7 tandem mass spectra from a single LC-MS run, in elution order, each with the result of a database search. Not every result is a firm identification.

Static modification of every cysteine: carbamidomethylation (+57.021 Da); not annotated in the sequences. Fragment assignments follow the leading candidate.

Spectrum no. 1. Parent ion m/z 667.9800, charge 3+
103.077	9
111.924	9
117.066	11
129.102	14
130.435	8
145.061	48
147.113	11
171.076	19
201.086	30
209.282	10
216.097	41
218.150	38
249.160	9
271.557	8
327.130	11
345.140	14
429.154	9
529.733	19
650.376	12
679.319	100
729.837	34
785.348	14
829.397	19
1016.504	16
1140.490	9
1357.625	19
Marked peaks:
- y1, 147.113
- y2, 218.150
- y10, 1016.504
- y13, 1357.625
- y13^2+, 679.319
- y14^2+, 729.837
- y16^2+, 829.397
- b2, 145.061
- b3, 216.097
- b4, 345.140
- y1-H2O, 129.102
- b4-H2O, 327.130
- a2, 117.066
- internal-AE, 201.086
Sequence: SGAEAQTPEDSPNRSGAEAK
Probability correct: 0.90
Calculated monoisotopic mass: 2000.9035 Da; Backbone bonds with an ion: 8 of 19; Species: Homo sapiens; Observed mass: 2000.918 Da

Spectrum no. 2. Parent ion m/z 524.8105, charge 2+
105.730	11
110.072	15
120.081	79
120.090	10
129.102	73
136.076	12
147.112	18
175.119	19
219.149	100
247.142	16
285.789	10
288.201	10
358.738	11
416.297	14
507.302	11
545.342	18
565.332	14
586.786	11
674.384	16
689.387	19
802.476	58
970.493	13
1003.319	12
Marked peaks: none
Sequence: unidentified
Observed mass: 1047.606 Da

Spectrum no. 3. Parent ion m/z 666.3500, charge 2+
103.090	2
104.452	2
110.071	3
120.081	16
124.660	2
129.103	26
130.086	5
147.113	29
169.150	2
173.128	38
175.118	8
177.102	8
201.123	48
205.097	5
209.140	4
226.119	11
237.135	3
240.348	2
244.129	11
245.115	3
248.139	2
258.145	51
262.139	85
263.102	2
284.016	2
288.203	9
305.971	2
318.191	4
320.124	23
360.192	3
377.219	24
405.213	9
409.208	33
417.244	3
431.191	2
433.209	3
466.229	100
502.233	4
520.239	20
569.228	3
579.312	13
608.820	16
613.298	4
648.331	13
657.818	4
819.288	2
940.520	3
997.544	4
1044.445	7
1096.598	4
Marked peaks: none
Sequence: no confident match
Observed mass: 1330.685 Da

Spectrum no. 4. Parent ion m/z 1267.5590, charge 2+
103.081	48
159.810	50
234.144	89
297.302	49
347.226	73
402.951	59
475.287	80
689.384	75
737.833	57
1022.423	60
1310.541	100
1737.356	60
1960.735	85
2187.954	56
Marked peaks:
- y2, 234.144
- y3, 347.226
- y4, 475.287
- y6, 689.384
- b12, 1310.541
- b18, 1960.735
- y19-NH3, 2187.954
Sequence: GQSGTYGCRVEDYDAADDVQLSK
Probability correct: 0.90
Calculated monoisotopic mass: 2533.1027 Da; Backbone bonds with an ion: 6 of 22; Species: Homo sapiens; Observed mass: 2533.103 Da

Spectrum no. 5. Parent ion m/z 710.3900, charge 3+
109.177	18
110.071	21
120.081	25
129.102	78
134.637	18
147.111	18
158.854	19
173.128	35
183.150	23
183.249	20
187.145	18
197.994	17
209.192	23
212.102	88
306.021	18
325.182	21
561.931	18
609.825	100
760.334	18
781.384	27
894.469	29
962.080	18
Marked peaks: none
Sequence: unknown
Observed mass: 2128.148 Da

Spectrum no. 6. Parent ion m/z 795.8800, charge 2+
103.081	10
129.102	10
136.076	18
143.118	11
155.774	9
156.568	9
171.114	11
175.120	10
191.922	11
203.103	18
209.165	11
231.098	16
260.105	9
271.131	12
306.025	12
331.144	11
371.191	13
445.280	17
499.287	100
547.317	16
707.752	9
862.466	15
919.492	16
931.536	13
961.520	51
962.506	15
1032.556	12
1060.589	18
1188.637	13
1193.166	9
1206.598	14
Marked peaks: none
Sequence: no reliable match
Observed mass: 1589.745 Da

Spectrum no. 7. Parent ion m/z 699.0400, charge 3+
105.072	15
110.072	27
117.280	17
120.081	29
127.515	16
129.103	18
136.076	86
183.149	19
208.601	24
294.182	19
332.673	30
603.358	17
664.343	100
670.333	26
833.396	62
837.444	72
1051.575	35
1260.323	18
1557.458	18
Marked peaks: none
Sequence: no confident match
Observed mass: 2094.098 Da

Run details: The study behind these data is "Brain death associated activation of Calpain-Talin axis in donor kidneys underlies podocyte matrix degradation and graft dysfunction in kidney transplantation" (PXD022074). The material is from Homo sapiens. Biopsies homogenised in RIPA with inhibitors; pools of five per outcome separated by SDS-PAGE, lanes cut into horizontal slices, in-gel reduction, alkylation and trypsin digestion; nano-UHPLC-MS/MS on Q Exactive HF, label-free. Conditions of this sample: run type: fraction series; material: kidney cortex biopsy, pooled; fraction: gel slice 09. The digesting enzyme was trypsin. Acquired on Q Exactive HF.